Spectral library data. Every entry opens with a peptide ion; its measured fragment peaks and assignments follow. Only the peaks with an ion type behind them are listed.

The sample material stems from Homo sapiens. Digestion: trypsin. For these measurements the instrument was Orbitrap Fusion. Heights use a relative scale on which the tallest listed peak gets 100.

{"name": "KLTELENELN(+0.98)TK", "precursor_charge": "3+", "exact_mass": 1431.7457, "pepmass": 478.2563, "peak_mz": [129.102, 130.086, 147.113, 230.151, 242.187, 248.161, 344.183, 345.180, 363.190, 454.271, 472.279, 476.276, 557.369, 567.355, 585.365, 605.324, 719.367], "int": [62, 18, 39, 9, 10, 100, 11, 8, 50, 15, 31, 27, 12, 14, 26, 8, 24], "annotation": ["y(1)-H2O", "y(1)-NH3", "y(1)", "y(2)-H2O", "b(2)", "y(2)", "internal LTE", "y(3)-H2O", "y(3)", "b(4)-H2O", "b(4)", "y(4)", "a(5)", "b(5)-H2O", "b(5)", "y(5)", "y(6)"]}
Confidence in the match: 99%